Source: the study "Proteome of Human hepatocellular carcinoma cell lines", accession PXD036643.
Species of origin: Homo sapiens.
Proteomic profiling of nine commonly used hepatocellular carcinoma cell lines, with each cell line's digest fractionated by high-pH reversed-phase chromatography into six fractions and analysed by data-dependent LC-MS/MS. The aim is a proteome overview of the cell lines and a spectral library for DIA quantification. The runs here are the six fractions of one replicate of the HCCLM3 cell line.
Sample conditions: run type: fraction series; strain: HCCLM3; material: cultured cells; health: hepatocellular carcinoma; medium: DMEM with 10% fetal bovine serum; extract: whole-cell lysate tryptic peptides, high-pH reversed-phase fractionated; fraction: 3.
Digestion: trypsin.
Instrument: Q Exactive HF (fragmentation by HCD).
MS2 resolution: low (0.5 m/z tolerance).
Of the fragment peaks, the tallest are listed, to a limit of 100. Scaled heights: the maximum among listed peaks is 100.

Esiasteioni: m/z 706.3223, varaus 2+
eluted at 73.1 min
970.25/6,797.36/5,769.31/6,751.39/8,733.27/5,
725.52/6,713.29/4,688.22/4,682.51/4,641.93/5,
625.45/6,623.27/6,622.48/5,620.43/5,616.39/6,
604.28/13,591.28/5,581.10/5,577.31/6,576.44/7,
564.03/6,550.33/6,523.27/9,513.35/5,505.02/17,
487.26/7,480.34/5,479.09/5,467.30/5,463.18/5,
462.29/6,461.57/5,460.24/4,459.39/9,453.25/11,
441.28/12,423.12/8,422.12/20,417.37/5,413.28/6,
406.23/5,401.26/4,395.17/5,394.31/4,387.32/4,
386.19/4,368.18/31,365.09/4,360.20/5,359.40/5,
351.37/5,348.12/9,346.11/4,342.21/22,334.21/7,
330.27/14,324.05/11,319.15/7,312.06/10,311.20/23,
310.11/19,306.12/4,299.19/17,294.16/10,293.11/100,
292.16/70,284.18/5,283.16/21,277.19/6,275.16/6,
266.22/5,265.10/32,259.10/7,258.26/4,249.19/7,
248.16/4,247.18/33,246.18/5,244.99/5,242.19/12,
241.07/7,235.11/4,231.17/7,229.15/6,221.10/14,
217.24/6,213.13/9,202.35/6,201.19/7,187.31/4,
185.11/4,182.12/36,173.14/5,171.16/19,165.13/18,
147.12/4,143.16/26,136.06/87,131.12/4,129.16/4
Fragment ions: 182.12: y1 | 310.11: y2 | 480.34: y4 | 293.11: b2 | 422.12: b3 | 523.27: b4 | 769.31: b6 | 292.16: y2-H2O | 275.16: b2-H2O | 505.02: b4-H2O | 604.28: b5-H2O | 751.39: b6-H2O | 265.10: a2
Best hit: YEETVFYGLQY
Estimated confidence: 99%
Modified residues: none | Molecular formula: C68H90N12O21 | Theoretical neutral mass: 1410.6343 Da | Share of listed intensity explained: 31% | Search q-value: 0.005 | Species: Homo sapiens | Precursor neutral mass: 1410.630 Da | Cleavage: one end was not made by the enzyme | Stretches of unproven order: Y1-E2, V5-F6, G8-L9